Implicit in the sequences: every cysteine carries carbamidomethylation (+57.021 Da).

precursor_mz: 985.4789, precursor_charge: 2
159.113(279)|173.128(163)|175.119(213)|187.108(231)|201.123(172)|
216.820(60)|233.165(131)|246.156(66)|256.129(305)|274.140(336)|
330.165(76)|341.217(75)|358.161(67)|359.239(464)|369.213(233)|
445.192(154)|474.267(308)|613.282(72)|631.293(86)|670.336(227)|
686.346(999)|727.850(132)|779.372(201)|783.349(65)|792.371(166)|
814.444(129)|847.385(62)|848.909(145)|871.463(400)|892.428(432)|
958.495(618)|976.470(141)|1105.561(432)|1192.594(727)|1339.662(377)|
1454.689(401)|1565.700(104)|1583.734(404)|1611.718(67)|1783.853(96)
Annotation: 159.113 is a2, 173.128 is int SI-CO, 175.119 is y1, 187.108 is b2, 201.123 is int SI, 246.156 is y2, 256.129 is b3-H2O, 274.140 is b3, 330.165 is int SIE, 358.161 is int IED, 359.239 is y3, 369.213 is b4-H2O, 445.192 is int SIED, 474.267 is y4, 613.282 is b6-H2O, 631.293 is b6, 670.336 is y12 2+, 686.346 is y6, 727.850 is y13 2+, 792.371 is y14 2+, 814.444 is y7, 847.385 is b8-H2O, 848.909 is y15 2+, 871.463 is y8, 892.428 is y16 2+, 958.495 is y9, 976.470 is precursor-H2O 2+, 1105.561 is y10, 1192.594 is y11, 1339.662 is y12, 1454.689 is y13, 1583.734 is y14, 1611.718 is b15, 1783.853 is y16
Likeliest peptide: SVSIEDFSFSGKPDDLAR
Reliability: almost certain
Alternative assignments: none
Elemental formula: C86H132N22O31; Precursor error: +0.2 ppm; Share of listed intensity explained: 94%; Neutral mass: 1968.943 Da

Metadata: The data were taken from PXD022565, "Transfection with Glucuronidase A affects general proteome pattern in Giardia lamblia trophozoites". Material from Giardia duodenalis assemblage B was analysed. Conditions of this sample: strain: WBC6; material: trophozoites; genotype: wild type (untransfected); medium: modified TYI-S-33. Digestion protease: trypsin. Spectra were recorded on Q Exactive HF using HCD fragmentation.